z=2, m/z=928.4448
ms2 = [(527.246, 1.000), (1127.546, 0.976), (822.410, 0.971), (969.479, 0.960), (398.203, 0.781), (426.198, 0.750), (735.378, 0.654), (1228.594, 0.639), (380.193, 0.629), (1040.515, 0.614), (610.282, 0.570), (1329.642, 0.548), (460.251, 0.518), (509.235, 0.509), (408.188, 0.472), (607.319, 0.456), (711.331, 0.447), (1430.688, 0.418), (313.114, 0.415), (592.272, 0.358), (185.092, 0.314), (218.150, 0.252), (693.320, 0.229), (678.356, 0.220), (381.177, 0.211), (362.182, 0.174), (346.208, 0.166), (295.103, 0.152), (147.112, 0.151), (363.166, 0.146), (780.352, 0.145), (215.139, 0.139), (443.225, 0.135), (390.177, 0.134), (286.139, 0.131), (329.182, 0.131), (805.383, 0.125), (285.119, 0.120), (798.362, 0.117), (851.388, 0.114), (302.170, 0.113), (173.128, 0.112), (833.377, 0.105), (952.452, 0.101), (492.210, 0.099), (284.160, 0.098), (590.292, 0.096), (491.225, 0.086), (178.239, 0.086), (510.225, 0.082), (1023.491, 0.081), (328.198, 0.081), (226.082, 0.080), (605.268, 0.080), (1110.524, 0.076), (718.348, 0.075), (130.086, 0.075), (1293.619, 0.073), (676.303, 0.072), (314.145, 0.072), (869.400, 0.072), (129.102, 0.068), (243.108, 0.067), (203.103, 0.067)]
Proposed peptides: {"(pyro)-QNSITTTSAFSGAFNQAK": 0.99}
PTMs: cyclisation to pyroglutamate on the N-terminus
Theoretical neutral mass: 1854.8748 Da
Explained intensity: 85%
Bonds covered: 16 of 17
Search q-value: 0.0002
Source protein: GTP cyclohydrolase 1 (folE, A0A0T7ANB3)
Protein's organism: Prevotella intermedia
Observed mass: 1854.875 Da
Order not fixed by the main ion series: Q1-N2
Peak identities:
147.112 y1
218.150 y2
346.208 y3
460.251 y4
607.319 y5
678.356 y6
735.378 y7
822.410 y8
969.479 y9
1040.515 y10
1127.546 y11
1228.594 y12
1329.642 y13
1430.688 y14
226.082 b2
313.114 b3
426.198 b4
527.246 b5
129.102 y1-H2O
130.086 y1-NH3
328.198 y3-H2O
329.182 y3-NH3
443.225 y4-NH3
590.292 y5-NH3
718.348 y7-NH3
805.383 y8-NH3
952.452 y9-NH3
1023.491 y10-NH3
1110.524 y11-NH3
295.103 b3-H2O
408.188 b4-H2O
509.235 b5-H2O
510.225 b5-NH3
610.282 b6-H2O
711.331 b7-H2O
798.362 b8-H2O
869.400 b9-H2O
285.119 a3
398.203 a4
185.092 internal-TT-H2O
203.103 internal-TT
215.139 internal-IT
243.108 internal-NQ
284.160 internal-SIT-H2O
302.170 internal-SIT
314.145 internal-NQA
363.166 internal-AFSG
390.177 internal-FNQ

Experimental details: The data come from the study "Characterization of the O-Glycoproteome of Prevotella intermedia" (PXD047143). Sample from Prevotella intermedia ATCC 25611 = DSM 20706. Experimental condition: strain: ATCC 25611. Proteolysis was carried out with trypsin. Instrument and fragmentation method: Orbitrap Fusion Lumos, HCD.